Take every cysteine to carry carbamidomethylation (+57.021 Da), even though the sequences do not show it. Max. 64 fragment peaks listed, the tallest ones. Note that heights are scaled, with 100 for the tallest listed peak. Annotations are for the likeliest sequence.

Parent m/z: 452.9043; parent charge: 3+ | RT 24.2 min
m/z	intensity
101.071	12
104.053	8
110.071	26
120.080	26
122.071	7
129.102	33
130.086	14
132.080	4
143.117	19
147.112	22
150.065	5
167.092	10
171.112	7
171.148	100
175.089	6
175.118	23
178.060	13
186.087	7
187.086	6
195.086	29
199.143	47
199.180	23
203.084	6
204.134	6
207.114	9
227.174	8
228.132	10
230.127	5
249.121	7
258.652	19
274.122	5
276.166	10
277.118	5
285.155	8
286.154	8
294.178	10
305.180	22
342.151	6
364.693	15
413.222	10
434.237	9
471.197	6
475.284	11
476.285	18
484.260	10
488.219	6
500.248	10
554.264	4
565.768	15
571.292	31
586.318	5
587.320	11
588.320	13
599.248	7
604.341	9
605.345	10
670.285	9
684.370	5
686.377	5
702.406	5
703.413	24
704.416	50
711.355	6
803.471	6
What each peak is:
y1+	175.118
y4++	258.652
y6++	364.693
y9++	500.248
y10++	565.768
b2+	227.174
y6-NH3+	711.355
a2+	199.180
immonium Q	101.071
immonium M	104.053
Rank 1: IIMAAEPDGQRR, probability 90%
Mods: none
Calculated mass: 1355.6980 Da
Explained intensity: 15%
Backbone bonds with an ion: 5 of 11
Protein: Putative 4'-phosphopantetheinyl transferase HetI (NITMOv2_2460, A0A0K2GD50)
Location: 169-180
Residues whose order the peaks leave open: A4-E6, P7-D8, G9-R11
Likely co-fragmented peptide: GHFEQALSAHTR (3+, m/z 451.89): b2+ 195.086, y2+ 276.166, y3+ 413.222, b4+ 471.197, y4+ 484.260, y5+ 571.292, y6+ 684.370

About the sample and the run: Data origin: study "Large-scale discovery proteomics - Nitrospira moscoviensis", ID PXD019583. The sample is from Nitrospira moscoviensis. Recorded for this sample: run type: fraction series; strain: M-1; genome: NZ_CP011801.1; material: cells; medium: NOB mineral salts medium with nitrite; setting: membrane bioreactor, steady state; extract: soluble protein fraction, high pH reversed-phase fractionated; fraction: high pH fraction 4. Protein cleavage by trypsin. The instrument used was Q Exactive.